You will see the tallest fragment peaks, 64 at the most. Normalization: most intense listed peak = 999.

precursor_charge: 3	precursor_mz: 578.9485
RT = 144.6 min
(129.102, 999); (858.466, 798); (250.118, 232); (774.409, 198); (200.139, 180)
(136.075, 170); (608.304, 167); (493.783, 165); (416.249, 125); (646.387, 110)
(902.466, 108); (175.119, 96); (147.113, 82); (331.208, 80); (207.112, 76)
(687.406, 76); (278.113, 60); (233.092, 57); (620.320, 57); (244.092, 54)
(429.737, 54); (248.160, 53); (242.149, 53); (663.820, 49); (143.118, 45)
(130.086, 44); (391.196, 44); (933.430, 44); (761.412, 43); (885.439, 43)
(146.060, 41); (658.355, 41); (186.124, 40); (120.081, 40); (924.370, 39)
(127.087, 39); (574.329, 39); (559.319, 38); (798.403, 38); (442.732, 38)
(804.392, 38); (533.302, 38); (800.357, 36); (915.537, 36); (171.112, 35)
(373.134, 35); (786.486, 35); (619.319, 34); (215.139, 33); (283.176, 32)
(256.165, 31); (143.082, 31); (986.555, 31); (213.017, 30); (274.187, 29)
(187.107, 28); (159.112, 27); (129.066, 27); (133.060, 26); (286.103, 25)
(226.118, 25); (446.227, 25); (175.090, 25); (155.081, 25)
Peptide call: NYLEPGKEC(+58.01)VQPATK
Match confidence: high
Modified residues: carboxymethylation on C9
Theoretical neutral mass: 1733.8294 Da
Mass error: -3.3 ppm
Intensity explained: 39%
Protein: Calcium-transporting ATPase (ATP2A2, U3FYJ0)
Taxon: Callithrix jacchus
Assignments: 129.102 y1-H2O, 130.086 y1-NH3, 136.075 imm. Y, 147.113 y1, 248.160 y2, 250.118 a2, 278.113 b2, 283.176 int PGK, 391.196 b3, 416.249 y4, 608.304 y11(2+), 663.820 y12-H2O(2+), 804.392 y7, 933.430 y8
Likely interfering peptide: AAIQSQLDGVR (2+, m/z 579.32): 143.082 b2, 175.119 y1, 256.165 b3, 274.187 y2, 331.208 y3, 559.319 y5, 774.409 y7, 902.466 y8

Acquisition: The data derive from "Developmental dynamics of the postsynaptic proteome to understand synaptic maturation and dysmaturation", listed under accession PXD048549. The study's record names Callithrix jacchus and Mus musculus. Enzymatic digestion was performed using trypsin. Fragmentation: HCD; instrument: Q Exactive HF-X.